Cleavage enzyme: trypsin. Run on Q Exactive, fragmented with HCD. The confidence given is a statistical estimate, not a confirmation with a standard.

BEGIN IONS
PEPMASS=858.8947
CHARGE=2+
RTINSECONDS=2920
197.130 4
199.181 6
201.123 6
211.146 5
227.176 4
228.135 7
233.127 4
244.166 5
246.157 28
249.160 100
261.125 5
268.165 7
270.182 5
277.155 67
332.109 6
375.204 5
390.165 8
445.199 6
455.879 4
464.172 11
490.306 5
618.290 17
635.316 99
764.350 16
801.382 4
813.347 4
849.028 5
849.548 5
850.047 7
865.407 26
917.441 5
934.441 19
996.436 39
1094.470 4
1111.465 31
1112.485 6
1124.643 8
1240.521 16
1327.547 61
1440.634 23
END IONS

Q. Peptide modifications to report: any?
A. The answer is no.

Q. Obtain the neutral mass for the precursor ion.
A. Using (m/z − 1.00728) × 2, the mass is 1715.775 Da.

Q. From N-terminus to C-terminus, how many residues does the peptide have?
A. 14 residues.

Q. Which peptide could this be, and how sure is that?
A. YLISEDMTEPYEAR (confidence 99%)

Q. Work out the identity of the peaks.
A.
m/z 246.157: y(2)
m/z 375.204: y(3)
m/z 635.316: y(5)
m/z 764.350: y(6)
m/z 865.407: y(7)
m/z 996.436: y(8)
m/z 1111.465: y(9)
m/z 1240.521: y(10)
m/z 1327.547: y(11)
m/z 1440.634: y(12)
m/z 277.155: b(2)
m/z 618.290: y(5)-NH3
m/z 249.160: a(2)
m/z 199.181: internal LI-CO
m/z 201.123: internal IS
m/z 227.176: internal LI
m/z 233.127: internal PY-CO
m/z 261.125: internal PY
m/z 332.109: internal SED
m/z 390.165: internal EPY

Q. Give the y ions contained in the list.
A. y2, y3, y5, y6, y7, y8, y9, y10, y11 and y12.